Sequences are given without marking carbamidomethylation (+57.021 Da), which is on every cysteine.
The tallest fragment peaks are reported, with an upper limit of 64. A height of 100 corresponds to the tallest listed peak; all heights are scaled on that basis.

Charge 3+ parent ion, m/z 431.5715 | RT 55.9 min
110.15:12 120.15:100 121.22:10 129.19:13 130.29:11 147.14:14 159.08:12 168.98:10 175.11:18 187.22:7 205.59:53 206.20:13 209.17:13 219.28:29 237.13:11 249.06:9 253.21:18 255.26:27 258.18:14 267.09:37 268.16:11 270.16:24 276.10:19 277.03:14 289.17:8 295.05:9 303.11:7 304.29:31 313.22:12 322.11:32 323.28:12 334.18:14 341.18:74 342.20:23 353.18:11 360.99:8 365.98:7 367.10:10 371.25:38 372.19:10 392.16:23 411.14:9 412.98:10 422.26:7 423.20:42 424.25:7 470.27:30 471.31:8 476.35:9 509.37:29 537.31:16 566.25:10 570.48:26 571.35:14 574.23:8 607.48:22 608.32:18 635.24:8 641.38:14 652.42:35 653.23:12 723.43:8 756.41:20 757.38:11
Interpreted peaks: 120.15 (immonium F), 147.14 (y1), 270.16 (b2), 276.10 (y2), 313.22 (a3), 341.18 (b3), 423.20 (y3), 424.25 (y3 13C), 509.37 (b9 2+), 537.31 (b5), 574.23 (b10 2+), 635.24 (b6-NH3), 641.38 (y5), 652.42 (b6), 653.23 (b6 13C), 723.43 (b7), 756.41 (y6), 757.38 (y6 13C)
First choice: LRAPVDAFFEK (near certain, 99%)
Modifications: none; Formula: C61H93N15O16; Error: +0.2 ppm; Explained intensity: 38%; Bond coverage: 8 of 10; Protein: Glycine--tRNA ligase beta subunit (glyS, B7KUK7); Protein's organism: Methylorubrum extorquens; Order taken from the database: L1-R2, P4-V5

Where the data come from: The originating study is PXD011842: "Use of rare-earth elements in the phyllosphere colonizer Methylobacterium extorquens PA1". The analysed material came from Methylorubrum extorquens PA1. Digestion protease: trypsin. Instrument: Orbitrap Fusion; fragmentation: HCD. Fragment m/z values are accurate only to about 0.5.